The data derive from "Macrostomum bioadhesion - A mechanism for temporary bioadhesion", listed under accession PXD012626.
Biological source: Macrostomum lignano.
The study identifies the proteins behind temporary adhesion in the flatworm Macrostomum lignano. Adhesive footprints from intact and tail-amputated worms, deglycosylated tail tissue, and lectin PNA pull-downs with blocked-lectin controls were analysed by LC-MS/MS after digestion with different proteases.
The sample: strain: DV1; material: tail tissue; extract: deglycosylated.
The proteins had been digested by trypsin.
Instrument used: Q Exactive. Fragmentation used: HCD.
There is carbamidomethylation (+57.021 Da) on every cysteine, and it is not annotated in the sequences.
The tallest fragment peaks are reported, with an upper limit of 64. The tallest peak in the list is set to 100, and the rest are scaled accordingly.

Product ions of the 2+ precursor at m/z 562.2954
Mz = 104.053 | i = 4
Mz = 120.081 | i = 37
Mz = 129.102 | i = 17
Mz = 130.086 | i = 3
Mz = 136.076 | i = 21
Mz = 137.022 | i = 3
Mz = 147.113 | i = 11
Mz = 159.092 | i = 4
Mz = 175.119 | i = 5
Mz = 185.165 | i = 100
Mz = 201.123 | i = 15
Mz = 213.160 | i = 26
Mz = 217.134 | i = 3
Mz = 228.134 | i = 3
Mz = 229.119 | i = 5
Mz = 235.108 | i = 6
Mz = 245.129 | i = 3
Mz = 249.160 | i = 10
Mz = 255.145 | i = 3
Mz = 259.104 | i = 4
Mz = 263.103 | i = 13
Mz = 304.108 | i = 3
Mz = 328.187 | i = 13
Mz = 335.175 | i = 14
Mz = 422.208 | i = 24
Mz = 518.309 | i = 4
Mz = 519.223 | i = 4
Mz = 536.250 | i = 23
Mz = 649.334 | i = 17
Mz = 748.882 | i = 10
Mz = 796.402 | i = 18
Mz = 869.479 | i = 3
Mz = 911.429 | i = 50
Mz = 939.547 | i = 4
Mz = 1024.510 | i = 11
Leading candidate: VLDFLNSGMK
ID confidence: confident, 99%
Chemical formula: C50H82N12O15S; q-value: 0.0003; Measured neutral mass: 1122.576 Da; Order not fixed by the main ion series: G8-M9
Ion assignments: immonium M 104.053, immonium F 120.081, y1-H2O 129.102, y1-NH3 130.086, y1 147.113, a2 185.165, int. LD-CO 201.123, b2 213.160, int. LN 228.134, int. LD 229.119, int. DF-CO 235.108, int. NSG 259.104, int. DF 263.103, b3 328.187, y3 335.175, y4 422.208, y5-NH3 519.223, y5 536.250, y6 649.334, y7 796.402, y8 911.429, y9 1024.510